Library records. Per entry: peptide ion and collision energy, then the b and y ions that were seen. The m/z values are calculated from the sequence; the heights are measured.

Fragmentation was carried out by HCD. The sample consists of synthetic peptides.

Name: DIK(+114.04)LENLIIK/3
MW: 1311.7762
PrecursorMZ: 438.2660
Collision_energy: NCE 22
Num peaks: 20
147.1128 12 y(1)
229.1183 24 b(2)
236.1317 9 b(3)++
243.6861 3 y(4)++
260.1969 16 y(2)
292.6738 4 b(4)++
300.7076 4 y(5)++
357.1951 3 b(5)++
373.2809 23 y(3)
421.7709 9 y(7)++
471.2562 22 b(3)
486.3650 10 y(4)
542.8398 100 y(8)++
584.3402 7 b(4)
600.4079 34 y(5)
729.4505 28 y(6)
827.4258 6 b(6)
842.5346 11 y(7)
940.5098 6 b(7)
1053.5939 4 b(8)

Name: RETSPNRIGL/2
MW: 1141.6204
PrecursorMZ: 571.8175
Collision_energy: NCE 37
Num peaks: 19
132.1019 13 y(1)
189.1234 31 y(2)
286.1510 18 b(2)
302.2074 6 y(3)
335.2057 2 y(6)++
343.1668 6 b(6)++
378.7218 1 y(7)++
387.1987 13 b(3)
421.2174 69 b(7)++
458.3085 6 y(4)
474.2307 100 b(4)
477.7594 7 b(8)++
493.7669 5 y(9)++
506.2701 15 b(9)++
669.4042 36 y(6)
685.3264 35 b(6)
756.4363 27 y(7)
857.4839 62 y(8)
986.5266 39 y(9)

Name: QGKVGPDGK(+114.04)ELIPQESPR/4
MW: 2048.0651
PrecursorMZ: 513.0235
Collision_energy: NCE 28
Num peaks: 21
175.1190 1 y(1)
272.1717 3 y(2)
357.1825 97 y(6)++
359.2037 10 y(3)
408.5508 2 b(11)+++
413.2507 1 b(4)
413.7245 2 y(7)++
437.5736 2 y(10)+++
446.2455 2 b(12)+++
488.2463 26 y(4)
555.7805 2 b(10)++
612.3226 8 b(11)++
616.3049 20 y(5)
655.8568 1 y(10)++
668.8646 7 b(12)++
682.3519 2 b(7)
713.3577 100 y(6)
739.3734 3 b(8)
826.4418 3 y(7)
868.4523 1 y(15)++
939.5258 1 y(8)

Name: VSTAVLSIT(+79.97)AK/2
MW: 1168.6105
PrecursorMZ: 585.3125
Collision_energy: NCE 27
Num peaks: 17
147.1128 15 y(1)
187.1077 31 b(2)
218.1499 7 y(2)
288.1554 6 b(3)
359.1925 31 b(4)
399.1639 8 y(3)
406.2199 5 y(7)++
458.2609 13 b(5)
492.2623 6 y(9)++
512.2480 6 y(4)
571.3450 5 b(6)
599.2800 61 y(5)
712.3641 100 y(6)
811.4325 67 y(7)
882.4696 44 y(8)
983.5173 49 y(9)
1070.5493 35 y(10)

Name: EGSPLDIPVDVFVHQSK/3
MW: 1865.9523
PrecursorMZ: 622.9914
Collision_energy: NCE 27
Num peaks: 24
147.1128 1 y(1)
187.0713 6 b(2)
234.1448 2 y(2)
274.1034 6 b(3)
299.6690 1 y(5)++
362.2034 3 y(3)
373.2032 4 y(6)++
422.7374 6 y(7)++
480.2509 3 y(8)++
499.2623 11 y(4)
529.7851 1 y(9)++
578.3115 100 y(10)++
598.3307 9 y(5)
634.8535 19 y(11)++
692.3670 25 y(12)++
712.3512 2 b(7)
745.3992 11 y(6)
748.9090 9 y(13)++
797.4354 18 y(14)++
840.9514 1 y(15)++
844.4676 4 y(7)
959.4945 9 y(8)
1058.5629 3 y(9)
1155.6157 15 y(10)

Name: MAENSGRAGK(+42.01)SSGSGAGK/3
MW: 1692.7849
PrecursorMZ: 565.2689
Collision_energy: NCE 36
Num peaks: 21
147.1128 18 y(1)
203.0849 50 b(2)
204.1343 51 y(2)
275.1714 19 y(3)
332.1275 11 b(3)
332.1928 26 y(4)
419.2249 13 y(5)
476.2463 20 y(6)
563.2784 20 y(7)
581.3022 35 y(13)++
624.8182 52 y(14)++
650.3104 29 y(8)
681.8397 92 y(15)++
746.3610 100 y(16)++
781.8795 94 y(17)++
874.3836 2 b(9)
877.4374 7 y(10)
948.4745 6 y(11)
1131.5211 3 b(11)
1218.5531 2 b(12)
1248.6292 2 y(14)